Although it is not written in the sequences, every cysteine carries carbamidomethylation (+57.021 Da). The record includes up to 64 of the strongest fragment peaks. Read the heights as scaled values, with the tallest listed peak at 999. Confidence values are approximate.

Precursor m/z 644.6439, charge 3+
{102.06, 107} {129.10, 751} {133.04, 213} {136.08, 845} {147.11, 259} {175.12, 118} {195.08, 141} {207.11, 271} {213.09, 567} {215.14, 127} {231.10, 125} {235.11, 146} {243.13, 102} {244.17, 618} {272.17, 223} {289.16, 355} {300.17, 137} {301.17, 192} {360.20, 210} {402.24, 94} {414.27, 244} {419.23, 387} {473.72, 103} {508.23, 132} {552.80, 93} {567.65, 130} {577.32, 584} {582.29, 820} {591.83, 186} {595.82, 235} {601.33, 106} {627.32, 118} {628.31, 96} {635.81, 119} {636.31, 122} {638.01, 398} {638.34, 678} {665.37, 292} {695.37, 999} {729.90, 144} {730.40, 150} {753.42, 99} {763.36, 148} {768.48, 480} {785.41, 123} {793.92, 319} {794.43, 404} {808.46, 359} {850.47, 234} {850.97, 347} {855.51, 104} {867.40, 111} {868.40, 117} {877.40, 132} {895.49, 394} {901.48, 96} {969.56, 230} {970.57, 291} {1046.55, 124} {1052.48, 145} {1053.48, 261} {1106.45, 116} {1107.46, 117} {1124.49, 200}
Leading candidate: YGKEVADNCSILYGGSAK [strong, 90%]
Modified residues: only the fixed ones | Elemental formula: C83H130N22O29S | Monoisotopic mass: 1930.9095 Da | Mass error: +0.2 ppm | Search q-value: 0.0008 | Protein: Triosephosphate isomerase (tpiA, A0A139LST5) | Order taken from the database: Y1-D7, G14-A17
Peak labels: 102.06 imm. E; 129.10 y1-H2O; 133.04 imm. C(cam); 136.08 imm. Y; 147.11 y1; 419.23 y5; 582.29 y6; 695.37 y7; 763.36 b7; 808.46 y8; 877.40 b8; 895.49 y9; 1106.45 b10-H2O; 1107.46 b10-H2O isotope

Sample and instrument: Cleavage enzyme: trypsin. Fragment spectra were generated by HCD and measured on Orbitrap Exploris 480.